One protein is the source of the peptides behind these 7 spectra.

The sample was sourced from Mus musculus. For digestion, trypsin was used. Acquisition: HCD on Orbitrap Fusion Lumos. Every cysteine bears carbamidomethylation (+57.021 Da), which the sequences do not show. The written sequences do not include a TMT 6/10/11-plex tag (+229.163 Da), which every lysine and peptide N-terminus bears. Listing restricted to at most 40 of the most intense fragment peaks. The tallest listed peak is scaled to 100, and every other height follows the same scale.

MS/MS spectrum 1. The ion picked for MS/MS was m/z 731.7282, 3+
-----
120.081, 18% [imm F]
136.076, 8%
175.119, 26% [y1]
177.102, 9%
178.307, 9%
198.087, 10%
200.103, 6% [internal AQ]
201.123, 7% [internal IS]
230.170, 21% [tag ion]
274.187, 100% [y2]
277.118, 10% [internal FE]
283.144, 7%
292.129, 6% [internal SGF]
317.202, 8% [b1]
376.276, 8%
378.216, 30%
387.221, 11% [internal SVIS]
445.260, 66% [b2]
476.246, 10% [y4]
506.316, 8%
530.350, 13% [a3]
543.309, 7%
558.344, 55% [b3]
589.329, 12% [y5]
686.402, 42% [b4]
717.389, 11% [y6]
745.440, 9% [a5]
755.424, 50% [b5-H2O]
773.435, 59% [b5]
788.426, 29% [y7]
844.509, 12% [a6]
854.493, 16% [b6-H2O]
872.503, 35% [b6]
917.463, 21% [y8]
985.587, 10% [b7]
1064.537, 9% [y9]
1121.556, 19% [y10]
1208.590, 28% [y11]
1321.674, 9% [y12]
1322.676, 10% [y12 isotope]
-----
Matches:
1. SQIQSVISGFEAQLSDVR	0.99

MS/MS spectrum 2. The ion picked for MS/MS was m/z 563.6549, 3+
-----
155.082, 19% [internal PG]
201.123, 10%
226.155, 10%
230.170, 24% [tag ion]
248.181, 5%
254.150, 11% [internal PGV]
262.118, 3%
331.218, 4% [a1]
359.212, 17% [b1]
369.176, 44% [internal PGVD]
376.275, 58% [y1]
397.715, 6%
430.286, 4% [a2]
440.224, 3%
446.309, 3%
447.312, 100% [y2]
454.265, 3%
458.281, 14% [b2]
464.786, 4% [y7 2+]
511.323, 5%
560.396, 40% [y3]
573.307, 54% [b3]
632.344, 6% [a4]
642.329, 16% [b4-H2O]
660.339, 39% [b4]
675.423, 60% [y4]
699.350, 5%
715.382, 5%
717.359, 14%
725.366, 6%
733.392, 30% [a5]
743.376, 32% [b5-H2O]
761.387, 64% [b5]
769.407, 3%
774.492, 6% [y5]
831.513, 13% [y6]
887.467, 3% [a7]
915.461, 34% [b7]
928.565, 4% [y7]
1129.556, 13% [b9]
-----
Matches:
1. EVDSTPGVDLAK	0.99

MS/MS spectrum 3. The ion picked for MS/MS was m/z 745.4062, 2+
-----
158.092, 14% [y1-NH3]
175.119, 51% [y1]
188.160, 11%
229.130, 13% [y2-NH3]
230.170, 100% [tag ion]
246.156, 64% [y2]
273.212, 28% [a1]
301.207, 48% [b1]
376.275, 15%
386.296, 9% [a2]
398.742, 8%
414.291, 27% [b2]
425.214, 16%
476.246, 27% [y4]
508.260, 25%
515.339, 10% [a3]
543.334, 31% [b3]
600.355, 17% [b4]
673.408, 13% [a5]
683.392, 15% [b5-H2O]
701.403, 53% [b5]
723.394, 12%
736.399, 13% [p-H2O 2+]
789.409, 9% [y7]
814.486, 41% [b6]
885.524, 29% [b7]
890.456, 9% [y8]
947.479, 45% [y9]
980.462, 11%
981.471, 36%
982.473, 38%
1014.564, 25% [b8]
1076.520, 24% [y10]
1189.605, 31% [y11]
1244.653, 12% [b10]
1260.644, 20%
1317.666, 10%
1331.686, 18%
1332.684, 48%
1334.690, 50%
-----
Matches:
1. ALEGTLAETEAR	0.99

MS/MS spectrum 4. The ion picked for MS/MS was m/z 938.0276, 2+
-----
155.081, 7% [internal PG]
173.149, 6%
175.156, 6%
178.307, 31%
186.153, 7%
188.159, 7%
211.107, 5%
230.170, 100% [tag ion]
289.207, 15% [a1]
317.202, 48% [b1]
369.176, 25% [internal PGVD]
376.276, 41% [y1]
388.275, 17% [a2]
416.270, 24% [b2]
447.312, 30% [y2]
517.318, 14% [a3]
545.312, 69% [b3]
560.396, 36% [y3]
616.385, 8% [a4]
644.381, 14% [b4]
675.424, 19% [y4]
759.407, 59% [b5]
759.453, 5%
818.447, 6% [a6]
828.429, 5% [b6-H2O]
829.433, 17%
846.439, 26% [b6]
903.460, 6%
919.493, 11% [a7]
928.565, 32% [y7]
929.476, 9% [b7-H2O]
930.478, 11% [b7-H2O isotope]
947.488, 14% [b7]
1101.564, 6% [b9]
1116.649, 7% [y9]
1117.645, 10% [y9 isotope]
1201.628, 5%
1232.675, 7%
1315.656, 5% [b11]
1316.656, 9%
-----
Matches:
1. SVEVDSTPGVDLAK	0.99

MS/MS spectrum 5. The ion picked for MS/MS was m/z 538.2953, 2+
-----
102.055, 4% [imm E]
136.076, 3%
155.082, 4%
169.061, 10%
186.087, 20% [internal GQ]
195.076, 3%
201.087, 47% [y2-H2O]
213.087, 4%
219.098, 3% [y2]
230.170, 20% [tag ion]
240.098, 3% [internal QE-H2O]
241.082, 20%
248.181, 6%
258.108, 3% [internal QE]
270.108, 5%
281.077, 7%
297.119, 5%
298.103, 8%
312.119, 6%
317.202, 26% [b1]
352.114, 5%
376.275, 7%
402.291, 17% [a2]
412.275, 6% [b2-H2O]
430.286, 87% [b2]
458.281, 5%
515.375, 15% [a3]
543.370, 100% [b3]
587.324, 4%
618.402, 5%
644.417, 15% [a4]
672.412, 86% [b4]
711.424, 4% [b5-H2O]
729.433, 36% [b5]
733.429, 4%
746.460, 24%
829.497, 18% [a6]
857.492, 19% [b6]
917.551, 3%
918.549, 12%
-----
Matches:
1. SLLEGQEA	0.99

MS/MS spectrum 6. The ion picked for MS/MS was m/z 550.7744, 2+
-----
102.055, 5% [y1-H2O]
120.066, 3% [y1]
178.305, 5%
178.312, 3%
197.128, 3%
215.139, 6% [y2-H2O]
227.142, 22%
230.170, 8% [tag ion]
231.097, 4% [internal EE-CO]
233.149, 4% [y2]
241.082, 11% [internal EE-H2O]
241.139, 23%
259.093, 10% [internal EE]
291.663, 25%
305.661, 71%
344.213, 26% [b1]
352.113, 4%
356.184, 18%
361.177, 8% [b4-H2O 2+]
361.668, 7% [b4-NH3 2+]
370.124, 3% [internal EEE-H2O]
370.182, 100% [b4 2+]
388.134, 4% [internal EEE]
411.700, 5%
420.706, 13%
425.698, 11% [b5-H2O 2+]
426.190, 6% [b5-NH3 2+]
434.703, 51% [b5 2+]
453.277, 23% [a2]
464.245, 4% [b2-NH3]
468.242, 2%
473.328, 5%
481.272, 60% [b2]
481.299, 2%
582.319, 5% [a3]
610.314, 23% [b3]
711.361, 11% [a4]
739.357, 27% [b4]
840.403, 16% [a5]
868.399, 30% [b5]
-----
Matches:
1. NHEEEIT	0.99

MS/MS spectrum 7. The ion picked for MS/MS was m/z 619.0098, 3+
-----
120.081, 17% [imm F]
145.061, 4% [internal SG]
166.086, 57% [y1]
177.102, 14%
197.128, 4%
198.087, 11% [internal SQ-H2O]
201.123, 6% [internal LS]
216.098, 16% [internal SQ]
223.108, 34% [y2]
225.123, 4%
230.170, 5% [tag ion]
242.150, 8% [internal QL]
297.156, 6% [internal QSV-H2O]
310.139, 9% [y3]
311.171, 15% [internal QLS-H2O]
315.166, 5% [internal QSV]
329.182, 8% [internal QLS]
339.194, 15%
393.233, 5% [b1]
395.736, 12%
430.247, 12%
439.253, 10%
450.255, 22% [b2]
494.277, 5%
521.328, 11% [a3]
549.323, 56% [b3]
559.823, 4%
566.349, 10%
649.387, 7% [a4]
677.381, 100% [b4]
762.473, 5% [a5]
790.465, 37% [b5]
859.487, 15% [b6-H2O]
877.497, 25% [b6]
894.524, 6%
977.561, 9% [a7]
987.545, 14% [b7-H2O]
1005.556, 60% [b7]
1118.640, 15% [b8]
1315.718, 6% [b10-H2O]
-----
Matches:
1. YGVQLSQIQSVISGF	0.99

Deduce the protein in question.
Keratin, type I cytoskeletal 19 (Krt19, P19001).

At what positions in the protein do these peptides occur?
NHEEEIT (220-226), SVEVDSTPGVDLAK (237-250), EVDSTPGVDLAK (239-250), ALEGTLAETEAR (322-333), YGVQLSQIQSVISGF (334-348), SQIQSVISGFEAQLSDVR (339-356), SLLEGQEA (385-392).

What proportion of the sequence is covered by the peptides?
Of 403 residues, they cover 64 (16%).